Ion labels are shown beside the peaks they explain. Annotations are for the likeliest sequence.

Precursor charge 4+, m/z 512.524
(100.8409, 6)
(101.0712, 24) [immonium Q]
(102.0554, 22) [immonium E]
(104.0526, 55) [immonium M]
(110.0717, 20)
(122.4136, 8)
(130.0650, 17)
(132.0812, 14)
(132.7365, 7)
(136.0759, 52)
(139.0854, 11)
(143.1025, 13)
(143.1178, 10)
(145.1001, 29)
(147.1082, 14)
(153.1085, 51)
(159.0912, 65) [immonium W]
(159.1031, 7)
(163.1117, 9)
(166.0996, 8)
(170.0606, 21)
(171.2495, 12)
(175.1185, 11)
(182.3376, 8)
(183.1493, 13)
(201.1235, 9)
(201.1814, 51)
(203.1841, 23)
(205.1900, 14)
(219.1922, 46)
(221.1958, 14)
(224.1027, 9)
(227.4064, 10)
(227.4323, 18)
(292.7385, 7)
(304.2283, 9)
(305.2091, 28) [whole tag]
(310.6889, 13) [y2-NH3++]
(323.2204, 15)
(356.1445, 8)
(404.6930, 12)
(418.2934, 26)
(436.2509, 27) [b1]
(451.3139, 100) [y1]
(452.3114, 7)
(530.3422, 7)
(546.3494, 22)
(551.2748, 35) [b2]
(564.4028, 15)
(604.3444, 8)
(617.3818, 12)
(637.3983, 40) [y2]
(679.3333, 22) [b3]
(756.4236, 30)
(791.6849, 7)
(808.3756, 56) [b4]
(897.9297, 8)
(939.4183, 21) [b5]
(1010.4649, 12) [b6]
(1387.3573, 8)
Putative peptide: (itraq8)-MDQEMATSLVWK(itraq8), 0.99
Modifications: an iTRAQ 8-plex tag on the N-terminus and an iTRAQ 8-plex tag on K12
Elemental formula: C76[13C]14H147N21[15N]2O26S2
Bonds covered: 8 of 11

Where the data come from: The sample was prepared from Capra hircus. Recorded for this sample: strain: Anhui white goat; material: ovary; itraq mix: prepubertal and pubertal ovaries. The proteins were cleaved with trypsin. Measurements were performed with Q Exactive HF as the instrument.